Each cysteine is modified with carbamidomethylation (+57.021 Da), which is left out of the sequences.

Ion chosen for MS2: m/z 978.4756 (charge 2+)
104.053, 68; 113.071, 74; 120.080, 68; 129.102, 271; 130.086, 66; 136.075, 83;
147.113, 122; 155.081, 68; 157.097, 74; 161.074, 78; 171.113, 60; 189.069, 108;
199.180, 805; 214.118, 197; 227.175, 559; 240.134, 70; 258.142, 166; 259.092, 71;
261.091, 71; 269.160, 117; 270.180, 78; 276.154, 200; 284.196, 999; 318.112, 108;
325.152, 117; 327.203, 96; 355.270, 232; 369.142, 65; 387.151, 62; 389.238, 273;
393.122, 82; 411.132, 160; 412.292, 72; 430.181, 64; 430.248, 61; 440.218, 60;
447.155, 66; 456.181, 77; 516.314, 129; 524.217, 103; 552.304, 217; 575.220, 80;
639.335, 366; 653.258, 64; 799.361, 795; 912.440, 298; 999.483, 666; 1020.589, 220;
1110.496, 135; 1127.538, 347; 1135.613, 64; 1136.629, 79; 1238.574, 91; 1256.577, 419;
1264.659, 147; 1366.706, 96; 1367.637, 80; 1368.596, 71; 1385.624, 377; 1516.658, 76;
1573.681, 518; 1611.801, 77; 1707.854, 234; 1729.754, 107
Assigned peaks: imm(M) at 104.053, y1-H2O at 129.102, y1-NH3 at 130.086, imm(Y) at 136.075, y1 at 147.113, internal GV at 157.097, internal GM-CO at 161.074, internal LG at 171.113, internal GM at 189.069, a2 at 199.180, internal GVG at 214.118, b2 at 227.175, y2-H2O at 258.142, internal EE at 259.092, internal ME at 261.091, internal LGV at 270.180, y2 at 276.154, b3 at 284.196, internal GME at 318.112, internal LGVG at 327.203, internal EEQ-H2O at 369.142, internal EEQ at 387.151, y3 at 389.238, internal CSY-H2O at 393.122, internal CSY at 411.132, internal GMEE at 447.155, internal ICSY at 524.217, y4 at 552.304, y5 at 639.335, y6 at 799.361, y7 at 912.440, y8 at 999.483, y9-NH3 at 1110.496, y9 at 1127.538, y10-H2O at 1238.574, y10 at 1256.577, y11-NH3 at 1368.596, y11 at 1385.624, y12 at 1516.658, y13 at 1573.681, y15 at 1729.754
Peptide: ILGVGMEEQSICSYLEK - 99%
Modifications: only the fixed ones
Calculated monoisotopic mass: 1954.9380 Da
Precursor error: -0.7 ppm
Explained intensity: 80%
Bonds covered: 15 of 16
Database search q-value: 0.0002
Stretches of unproven order: none

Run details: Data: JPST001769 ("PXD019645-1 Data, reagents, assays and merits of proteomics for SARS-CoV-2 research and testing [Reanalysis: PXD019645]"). Proteins were cut into peptides with trypsin. Spectra were acquired on Orbitrap Fusion Lumos.